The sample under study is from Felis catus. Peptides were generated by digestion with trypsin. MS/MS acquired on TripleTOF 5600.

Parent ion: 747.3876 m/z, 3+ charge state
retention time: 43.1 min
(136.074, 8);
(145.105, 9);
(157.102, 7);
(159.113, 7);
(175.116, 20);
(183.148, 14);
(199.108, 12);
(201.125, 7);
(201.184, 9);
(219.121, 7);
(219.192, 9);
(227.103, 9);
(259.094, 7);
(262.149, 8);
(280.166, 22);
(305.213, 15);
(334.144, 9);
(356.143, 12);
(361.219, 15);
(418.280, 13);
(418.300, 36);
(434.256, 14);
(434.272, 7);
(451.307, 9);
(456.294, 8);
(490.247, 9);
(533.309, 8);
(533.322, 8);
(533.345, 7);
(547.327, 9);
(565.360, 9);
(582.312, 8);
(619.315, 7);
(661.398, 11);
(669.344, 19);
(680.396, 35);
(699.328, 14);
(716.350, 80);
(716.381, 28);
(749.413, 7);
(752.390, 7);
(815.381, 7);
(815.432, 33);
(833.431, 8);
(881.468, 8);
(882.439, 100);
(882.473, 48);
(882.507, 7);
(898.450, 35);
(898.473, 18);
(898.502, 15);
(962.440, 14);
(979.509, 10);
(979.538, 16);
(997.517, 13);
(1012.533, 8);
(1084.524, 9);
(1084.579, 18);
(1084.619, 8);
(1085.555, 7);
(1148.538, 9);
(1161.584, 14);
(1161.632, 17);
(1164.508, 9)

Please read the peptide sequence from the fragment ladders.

In neutral form, the 3+ precursor at m/z 747.3876 has a mass of 2239.141 Da.

y ions: C-terminus first, starting mass water plus a proton (19.018):
y1 175.116: +156.098 = R
y2 262.149: +87.033 = S
y3 361.219: +99.070 = V
y5 619.315: +258.096 = a mass that would fit E + E
y6 716.350: +97.035 = P
y7 815.432: +99.082 = V
Intact peptide (MH+) less the final y ion: 1424.72 = a gap that this step does not resolve

b-ion series, N-terminus onward, starting at 1.007 (a proton):
b1 418.300: +417.293 = L/I with the terminal +304.21
b2 565.360: +147.060 = F
b3 680.396: +115.036 = D
b5 882.439: +202.043 = a gap that fits D + S (order open)
b6 979.509: +97.070 = P

From b 979.509, y 815.432 and the neutral mass: 446.21 = a gap that this step does not resolve

Sequence with mass gaps: (+304.21)-LFD[202.043 Da]P[446.21 Da]VP[258.096 Da]VSR. Each L may be isoleucine.

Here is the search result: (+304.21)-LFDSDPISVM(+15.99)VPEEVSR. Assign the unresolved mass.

Gap 202.043 -> SD (202.059)
Gap 446.21 -> ISVM(+15.99) (446.220)
Gap 258.096 -> EE (258.085)
Peptide mass: 2239.135 Da (calculated).

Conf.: 99%
Assigned peaks: 175.116 (y1); 262.149 (y2); 305.213 (cleaved tag); 334.144 (int SVM(+15.99)); 356.143 (int PEE); 361.219 (y3); 418.300 (b1); 565.360 (b2); 619.315 (y5); 680.396 (b3); 699.328 (y6-NH3); 716.350 (y6); 749.413 (b4-H2O); 815.432 (y7); 882.439 (b5); 979.509 (b6); 1161.632 (b8-H2O)